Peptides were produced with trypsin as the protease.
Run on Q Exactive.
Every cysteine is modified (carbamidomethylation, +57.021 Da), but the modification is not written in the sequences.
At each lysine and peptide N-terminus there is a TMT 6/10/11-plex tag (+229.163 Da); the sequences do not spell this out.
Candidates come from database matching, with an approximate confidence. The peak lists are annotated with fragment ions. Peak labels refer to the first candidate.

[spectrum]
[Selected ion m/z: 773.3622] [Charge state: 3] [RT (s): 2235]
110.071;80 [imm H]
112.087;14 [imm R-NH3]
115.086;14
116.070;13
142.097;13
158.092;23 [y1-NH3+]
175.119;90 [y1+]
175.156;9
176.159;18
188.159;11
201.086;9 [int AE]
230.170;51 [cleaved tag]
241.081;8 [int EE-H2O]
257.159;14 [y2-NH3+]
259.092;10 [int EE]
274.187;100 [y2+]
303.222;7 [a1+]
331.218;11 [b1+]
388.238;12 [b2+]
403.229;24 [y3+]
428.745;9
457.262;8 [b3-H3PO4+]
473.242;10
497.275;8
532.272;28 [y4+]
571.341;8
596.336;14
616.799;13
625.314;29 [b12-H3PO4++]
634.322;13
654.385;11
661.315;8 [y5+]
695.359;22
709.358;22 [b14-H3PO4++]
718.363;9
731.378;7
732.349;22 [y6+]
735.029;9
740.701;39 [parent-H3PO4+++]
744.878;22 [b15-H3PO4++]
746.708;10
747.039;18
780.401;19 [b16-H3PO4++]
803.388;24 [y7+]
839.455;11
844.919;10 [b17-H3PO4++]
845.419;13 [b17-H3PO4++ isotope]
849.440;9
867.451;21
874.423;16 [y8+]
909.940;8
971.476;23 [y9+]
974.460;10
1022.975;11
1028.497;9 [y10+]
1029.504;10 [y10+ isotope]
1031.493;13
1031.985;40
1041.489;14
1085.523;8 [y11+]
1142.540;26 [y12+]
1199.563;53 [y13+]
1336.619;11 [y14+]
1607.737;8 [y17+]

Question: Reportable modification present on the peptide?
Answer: Yes. Mods: phosphorylation on S3.

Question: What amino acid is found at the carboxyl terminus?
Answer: Arginine (R)

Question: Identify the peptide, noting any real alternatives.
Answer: TGS(ph)RPSSHGGGGPAAAEEEVR, probability 0.90

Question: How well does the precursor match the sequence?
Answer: The m/z should be 773.3623 in theory, so the error is -0.1 ppm.

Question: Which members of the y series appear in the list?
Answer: y1, y2, y3, y4, y5, y6, y7, y8, y9, y10, y11, y12, y13, y14 and y17.

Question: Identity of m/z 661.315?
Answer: The ion observed at m/z 661.315 is y5+. It represents the last 5 residues (EEEVR), charge 1+.

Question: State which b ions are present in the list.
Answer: b1 and b2.